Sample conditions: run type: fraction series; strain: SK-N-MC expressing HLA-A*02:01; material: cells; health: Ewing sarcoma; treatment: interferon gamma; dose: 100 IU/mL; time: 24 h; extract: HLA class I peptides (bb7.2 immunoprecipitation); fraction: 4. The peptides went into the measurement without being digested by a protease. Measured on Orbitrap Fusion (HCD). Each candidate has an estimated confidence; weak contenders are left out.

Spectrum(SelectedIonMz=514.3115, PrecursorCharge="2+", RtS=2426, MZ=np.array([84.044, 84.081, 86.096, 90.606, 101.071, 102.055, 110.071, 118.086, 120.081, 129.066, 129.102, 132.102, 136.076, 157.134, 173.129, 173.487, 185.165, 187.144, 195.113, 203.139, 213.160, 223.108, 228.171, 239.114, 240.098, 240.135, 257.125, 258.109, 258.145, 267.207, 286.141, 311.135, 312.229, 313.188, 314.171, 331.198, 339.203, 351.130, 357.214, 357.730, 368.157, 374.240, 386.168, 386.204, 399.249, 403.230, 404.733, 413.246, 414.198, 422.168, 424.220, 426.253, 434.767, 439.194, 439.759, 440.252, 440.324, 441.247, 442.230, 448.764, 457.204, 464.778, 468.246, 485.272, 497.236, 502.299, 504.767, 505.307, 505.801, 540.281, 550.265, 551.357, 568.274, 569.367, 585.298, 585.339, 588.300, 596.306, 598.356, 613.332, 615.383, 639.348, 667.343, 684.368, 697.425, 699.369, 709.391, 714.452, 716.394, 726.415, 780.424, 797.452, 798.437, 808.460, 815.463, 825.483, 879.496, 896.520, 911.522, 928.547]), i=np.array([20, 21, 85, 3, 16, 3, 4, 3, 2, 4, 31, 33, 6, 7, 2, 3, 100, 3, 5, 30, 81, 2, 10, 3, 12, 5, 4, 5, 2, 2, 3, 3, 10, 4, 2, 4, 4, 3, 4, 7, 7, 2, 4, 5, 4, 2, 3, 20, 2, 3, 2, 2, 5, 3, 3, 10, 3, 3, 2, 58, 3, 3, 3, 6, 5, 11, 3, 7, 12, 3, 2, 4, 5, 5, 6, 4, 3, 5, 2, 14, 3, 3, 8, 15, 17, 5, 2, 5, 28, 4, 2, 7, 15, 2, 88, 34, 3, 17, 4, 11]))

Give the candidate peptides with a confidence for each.
VLVKEQQAL, 0.99

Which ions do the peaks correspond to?
a2 = 185.165; y7 = 815.463; L/I immonium = 86.096; b2 = 213.160; b8^2+ = 448.764; b7 = 825.483; y1 = 132.102; y2 = 203.139; y6 = 716.394; K-NH3 immonium = 84.081; b7^2+ = 413.246; E-H2O immonium = 84.044; b8 = 896.520; b6 = 697.425; Q immonium = 101.071; y7-NH3 = 798.437; int EQ-H2O = 240.098; p-NH3^2+ = 505.801; y8 = 928.547; b3 = 312.229; b8-NH3^2+ = 440.252; int VK = 228.171; p-H2O^2+ = 505.307; y7-H2O = 797.452; int EQQ-H2O = 368.157; int VKEQ = 485.272; int EQ = 258.109; y6-NH3 = 699.369; b5 = 569.367; int KEQ = 386.204; int KE-H2O = 240.135; int VKE-H2O = 339.203; int QQ = 257.125; b5-H2O = 551.357; int VKE = 357.214; y3-H2O = 313.188; y3 = 331.198; y8-NH3 = 911.522; int EQQ = 386.168; b4 = 440.324; int EQQA = 457.204; b7-NH3^2+ = 404.733; y4-H2O = 441.247; E immonium = 102.055; b8-H2O^2+ = 439.759; y5 = 588.300; y8^2+ = 464.778; b8-NH3 = 879.496; int KE = 258.145; b7-NH3 = 808.460; y4-NH3 = 442.230; y3-NH3 = 314.171

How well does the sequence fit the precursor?
The error is +1.1 ppm relative to the theoretical m/z of 514.3109.

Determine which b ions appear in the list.
b2, b3, b4, b5, b6, b7 and b8.

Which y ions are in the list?
y1, y2, y3, y5, y6, y7 and y8.